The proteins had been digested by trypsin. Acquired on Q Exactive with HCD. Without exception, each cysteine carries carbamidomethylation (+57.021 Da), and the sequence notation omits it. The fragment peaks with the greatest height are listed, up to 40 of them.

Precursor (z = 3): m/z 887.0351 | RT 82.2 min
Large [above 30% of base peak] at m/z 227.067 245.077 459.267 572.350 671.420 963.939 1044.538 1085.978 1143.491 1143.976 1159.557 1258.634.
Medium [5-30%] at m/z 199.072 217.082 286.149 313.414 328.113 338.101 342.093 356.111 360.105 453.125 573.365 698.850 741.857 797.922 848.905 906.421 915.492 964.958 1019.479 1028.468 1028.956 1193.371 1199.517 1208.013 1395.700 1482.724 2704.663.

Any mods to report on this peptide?
No reportable modification.

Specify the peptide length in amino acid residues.
It contains 23 residues.

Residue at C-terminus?
Arginine, i.e. R.

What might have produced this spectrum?
EDEDDEDDDVSHVDEEDVLGVQR
Match probability: 0.99

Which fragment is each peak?
459.267 [y4], 572.350 [y5], 671.420 [y6], 915.492 [y8], 1044.538 [y9], 1159.557 [y10], 1258.634 [y11], 1395.700 [y12], 1482.724 [y13], 741.857 [y13^2], 848.905 [y15^2], 906.421 [y16^2], 963.939 [y17^2], 1028.468 [y18^2], 1085.978 [y19^2], 1143.491 [y20^2], 1208.013 [y21^2], 245.077 [b2], 286.149 [y2-NH3], 1199.517 [y21-NH3^2], 227.067 [b2-H2O], 356.111 [b3-H2O], 217.082 [a2], 342.093 [int(DED-H2O)], 360.105 [int(DED)]

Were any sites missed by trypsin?
It has none.

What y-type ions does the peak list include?
y4, y5, y6, y8, y9, y10, y11, y12, y13, y15, y16, y17, y18, y19, y20 and y21.

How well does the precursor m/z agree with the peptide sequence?
The m/z calculates to 887.0302, so the error is +5.5 ppm.

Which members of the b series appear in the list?
b2.